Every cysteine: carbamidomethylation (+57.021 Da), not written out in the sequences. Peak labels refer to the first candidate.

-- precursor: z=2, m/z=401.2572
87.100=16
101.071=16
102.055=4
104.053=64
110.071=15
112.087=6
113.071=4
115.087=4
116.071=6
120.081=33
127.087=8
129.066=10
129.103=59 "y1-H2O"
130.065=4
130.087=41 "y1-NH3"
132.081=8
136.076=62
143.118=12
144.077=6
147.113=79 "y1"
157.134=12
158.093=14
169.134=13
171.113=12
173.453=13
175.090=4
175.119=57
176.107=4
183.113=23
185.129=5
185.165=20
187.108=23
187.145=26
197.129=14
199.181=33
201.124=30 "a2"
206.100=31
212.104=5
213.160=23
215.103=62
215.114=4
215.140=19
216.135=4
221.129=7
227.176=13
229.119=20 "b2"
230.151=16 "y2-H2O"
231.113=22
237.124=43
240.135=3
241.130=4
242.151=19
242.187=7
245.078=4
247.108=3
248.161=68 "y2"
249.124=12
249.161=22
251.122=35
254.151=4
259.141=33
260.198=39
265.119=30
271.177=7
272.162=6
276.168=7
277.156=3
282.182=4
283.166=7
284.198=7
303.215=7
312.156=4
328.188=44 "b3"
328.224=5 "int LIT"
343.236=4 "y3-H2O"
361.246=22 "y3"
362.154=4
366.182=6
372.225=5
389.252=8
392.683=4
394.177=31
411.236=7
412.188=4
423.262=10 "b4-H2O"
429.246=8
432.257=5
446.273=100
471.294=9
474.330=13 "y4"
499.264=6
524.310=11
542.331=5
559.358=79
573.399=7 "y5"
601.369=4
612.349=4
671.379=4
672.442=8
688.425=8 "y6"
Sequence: LDVLITK
ID confidence: 99%
Monoisotopic mass: 800.5008 Da
Precursor error: -1.1 ppm
Bonds covered: 6 of 6
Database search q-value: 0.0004
Residues whose order the peaks leave open: none
Probably co-isolated: GAILGLTR (2+, m/z 400.75): 129.066 -> b2; 175.119 -> y1; 242.151 -> b3; 276.168 -> y2; 389.252 -> y3; 446.273 -> y4; 559.358 -> y5; 672.442 -> y6

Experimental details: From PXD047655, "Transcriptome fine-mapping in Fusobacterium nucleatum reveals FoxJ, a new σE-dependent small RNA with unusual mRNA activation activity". The sample was prepared from Fusobacterium nucleatum subsp. nucleatum ATCC 23726. Conditions of this sample: strain: ATCC 23726; material: cells; genome: NZ_CP028109.1. Proteins were digested with trypsin. Acquisition details: instrument Orbitrap Fusion, fragmentation HCD.